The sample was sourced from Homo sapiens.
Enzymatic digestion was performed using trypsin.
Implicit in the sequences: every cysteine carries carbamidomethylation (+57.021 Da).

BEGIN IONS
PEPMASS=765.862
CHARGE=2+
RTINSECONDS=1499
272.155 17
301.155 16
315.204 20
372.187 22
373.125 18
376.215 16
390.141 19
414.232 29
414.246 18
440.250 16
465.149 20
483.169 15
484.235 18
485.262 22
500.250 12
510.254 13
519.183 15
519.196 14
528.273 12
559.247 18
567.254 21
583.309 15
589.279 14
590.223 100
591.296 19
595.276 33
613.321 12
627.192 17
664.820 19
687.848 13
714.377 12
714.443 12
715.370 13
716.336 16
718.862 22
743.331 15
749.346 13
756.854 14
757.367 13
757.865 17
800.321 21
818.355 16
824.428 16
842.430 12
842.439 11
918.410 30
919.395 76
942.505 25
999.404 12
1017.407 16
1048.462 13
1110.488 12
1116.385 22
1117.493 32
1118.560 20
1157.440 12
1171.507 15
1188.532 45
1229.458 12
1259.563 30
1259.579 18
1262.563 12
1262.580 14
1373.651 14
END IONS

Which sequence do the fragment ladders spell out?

Precursor at m/z 765.862 and 2+, hence neutral mass 1529.709 Da.

y ladder, starting at 19.018 for water plus a proton, read from the C-terminus:
y? 390.141: +371.123 = a gap of unknown composition
y? 519.183: +129.042 = E
y? 590.223: +71.040 = A
y? 918.410: +328.187 = a gap of unknown composition
y? 1117.493: +199.083 = a gap that may be A + Q (this step gives no order)
y? 1188.532: +71.039 = A
y? 1259.563: +71.031 = A
Difference between MH+ and the last y ion: 271.15 = a gap of unknown composition

b series | from N-terminus | start H+ (1.007):
b? 414.232: +413.225 = a gap of unknown composition
b? 485.262: +71.030 = A
b? 613.321: +128.059 = Q
b? 714.377: +101.056 = T
b? 842.439: +128.062 = Q

Given the precursor mass, the b ion at 842.439 and the y ion at 590.223 break bonds that are 99.06 apart: V

Partial sequence: <gap 271.15>AAAQTQVAE<gap 371.123>.

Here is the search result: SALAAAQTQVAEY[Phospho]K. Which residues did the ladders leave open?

271.15: SAL, 271.153 by calculation
371.123: Y[Phospho]K, 371.125 by calculation
Total: 1529.713 Da calculated, 1529.709 Da from the precursor.

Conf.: 99%
Fragment assignments: 372.187 -> internal-AAQT; 390.141 -> y2; 414.232 -> b5; 485.262 -> b6; 519.183 -> y3; 559.247 -> y9^2+; 590.223 -> y4; 613.321 -> b7; 714.377 -> b8; 756.854 -> p-H2O^2+; 800.321 -> y6-NH3; 824.428 -> b9-H2O; 842.439 -> b9; 918.410 -> y7; 1117.493 -> y9; 1171.507 -> y10-NH3; 1188.532 -> y10; 1259.563 -> y11